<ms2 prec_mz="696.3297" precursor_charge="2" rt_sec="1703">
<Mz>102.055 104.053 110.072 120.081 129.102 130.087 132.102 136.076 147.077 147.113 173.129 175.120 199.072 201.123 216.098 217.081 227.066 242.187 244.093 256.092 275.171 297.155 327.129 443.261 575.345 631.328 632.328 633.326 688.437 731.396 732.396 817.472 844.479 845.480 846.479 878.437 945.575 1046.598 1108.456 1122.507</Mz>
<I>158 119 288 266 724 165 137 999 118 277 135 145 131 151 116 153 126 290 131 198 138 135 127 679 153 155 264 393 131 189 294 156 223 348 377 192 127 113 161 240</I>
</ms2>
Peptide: EDSNEELSELVK (strong)
Molecular formula: C57H94N14O26
Matched intensity: 22%
Bonds covered: 4 of 11
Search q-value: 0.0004
Source protein: Vacuolar protein sorting-associated protein 27 (VPS27, P40343)
Position in protein: 104-115
Stretches of unproven order: E1-E5, S8-V11
Explained peaks: a1+ = 102.06; y1-H2O+ = 129.10; y1-NH3+ = 130.09; y1+ = 147.11; a2+ = 217.08; b2-H2O+ = 227.07; y5+ = 575.35; y6+ = 688.44; y7+ = 817.47

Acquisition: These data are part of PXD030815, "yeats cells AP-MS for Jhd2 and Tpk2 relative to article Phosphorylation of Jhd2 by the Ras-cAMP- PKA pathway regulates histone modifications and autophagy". Biological source: Saccharomyces cerevisiae. The study asks how glucose availability, via the Ras-cAMP-PKA pathway, regulates histone H3K4 trimethylation through phosphorylation of the demethylase Jhd2 by the PKA subunit Tpk2. Affinity purification-mass spectrometry of tagged Jhd2 and Tpk2 from yeast was used to find interacting proteins and to map Jhd2 phosphorylation sites (S321, S340). Conditions of this sample: material: affinity-purified protein complexes from cell lysate; medium: YPD rich medium; time: grown to OD600 1.0; extract: anti-FLAG or IgG bead affinity purification, on-bead trypsin digest. Digestion was done with trypsin. Instrument used: Q Exactive HF. Fragmentation used: HCD.